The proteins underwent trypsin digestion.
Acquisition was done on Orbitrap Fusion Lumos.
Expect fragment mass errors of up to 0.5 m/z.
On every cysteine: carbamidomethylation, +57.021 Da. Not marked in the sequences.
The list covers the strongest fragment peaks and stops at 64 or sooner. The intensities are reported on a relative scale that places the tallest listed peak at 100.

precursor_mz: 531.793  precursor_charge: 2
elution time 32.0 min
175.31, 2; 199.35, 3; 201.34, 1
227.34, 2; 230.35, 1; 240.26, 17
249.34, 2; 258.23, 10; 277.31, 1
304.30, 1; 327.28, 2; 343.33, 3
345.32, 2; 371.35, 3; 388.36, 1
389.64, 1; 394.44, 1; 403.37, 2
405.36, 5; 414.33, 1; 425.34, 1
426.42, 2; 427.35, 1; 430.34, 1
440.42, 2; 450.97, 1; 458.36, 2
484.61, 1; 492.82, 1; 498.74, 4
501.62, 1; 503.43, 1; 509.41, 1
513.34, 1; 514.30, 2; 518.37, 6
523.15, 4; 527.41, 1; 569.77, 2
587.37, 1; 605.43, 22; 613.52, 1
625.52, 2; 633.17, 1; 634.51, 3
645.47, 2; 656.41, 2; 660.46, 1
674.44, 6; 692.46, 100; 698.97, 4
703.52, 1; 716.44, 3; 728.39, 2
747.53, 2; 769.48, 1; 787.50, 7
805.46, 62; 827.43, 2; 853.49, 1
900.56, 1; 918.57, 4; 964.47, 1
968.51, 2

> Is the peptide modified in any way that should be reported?
None to report.

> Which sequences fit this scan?
GSIISSLTER (99%)

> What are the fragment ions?
405.36 y3, 518.37 y4, 605.43 y5, 692.46 y6, 805.46 y7, 918.57 y8, 258.23 b3, 371.35 b4, 674.44 y6-H2O, 787.50 y7-H2O, 240.26 b3-H2O, 343.33 a4